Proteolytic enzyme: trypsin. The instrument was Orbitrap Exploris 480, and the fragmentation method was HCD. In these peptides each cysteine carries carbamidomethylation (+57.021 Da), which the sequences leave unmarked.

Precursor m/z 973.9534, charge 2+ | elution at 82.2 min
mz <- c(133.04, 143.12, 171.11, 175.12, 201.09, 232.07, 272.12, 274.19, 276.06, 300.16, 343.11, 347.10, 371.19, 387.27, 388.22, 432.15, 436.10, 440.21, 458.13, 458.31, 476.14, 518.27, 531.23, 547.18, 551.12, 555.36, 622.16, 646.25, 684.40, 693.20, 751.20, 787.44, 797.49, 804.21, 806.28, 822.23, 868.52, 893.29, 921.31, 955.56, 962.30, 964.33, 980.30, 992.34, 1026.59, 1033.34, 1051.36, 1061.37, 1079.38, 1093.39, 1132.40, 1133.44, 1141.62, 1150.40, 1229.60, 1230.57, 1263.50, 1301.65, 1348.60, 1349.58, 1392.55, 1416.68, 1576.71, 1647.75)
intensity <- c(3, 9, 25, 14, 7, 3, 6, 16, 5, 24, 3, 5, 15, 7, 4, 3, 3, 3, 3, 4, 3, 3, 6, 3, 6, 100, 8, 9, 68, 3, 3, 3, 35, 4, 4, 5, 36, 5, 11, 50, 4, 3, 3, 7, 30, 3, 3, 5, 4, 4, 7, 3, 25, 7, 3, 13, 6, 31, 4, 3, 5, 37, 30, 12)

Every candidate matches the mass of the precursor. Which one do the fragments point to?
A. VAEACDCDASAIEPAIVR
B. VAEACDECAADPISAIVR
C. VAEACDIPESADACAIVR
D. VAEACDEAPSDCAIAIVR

A fits best. Per candidate, the matched b and y ions number 27 for A, 13 for B, 13 for C and 13 for D.

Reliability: 99%
Peak assignments: 555.36 is y(5), 684.40 is y(6), 955.56 is y(9), 1416.68 is y(13), 868.52 is y(8), 797.49 is y(7), 1301.65 is y(12), 1576.71 is y(14), 1026.59 is y(10), 1141.62 is y(11), 171.11 is b(2), 300.16 is b(3), 274.19 is y(2), 371.19 is b(4), 175.12 is y(1), 1647.75 is y(15), 921.31 is b(8), 143.12 is a(2), 646.25 is b(6), 992.34 is b(9), 201.09 is int(AE), 1132.40 is b(11)-H2O, 387.27 is y(3), 1150.40 is b(11), 551.12 is int(CDCD), 272.12 is int(AEA), 1263.50 is b(12), 531.23 is b(5), 347.10 is int(ACD), 1392.55 is b(13), 276.06 is int(CD), 1061.37 is b(10)-H2O, 1079.38 is b(10), 458.31 is y(4), 806.28 is b(7), 133.04 is imm. C(cam), 232.07 is int(AC), 476.14 is int(EACD), 432.15 is int(AEAC), 436.10 is int(CDC)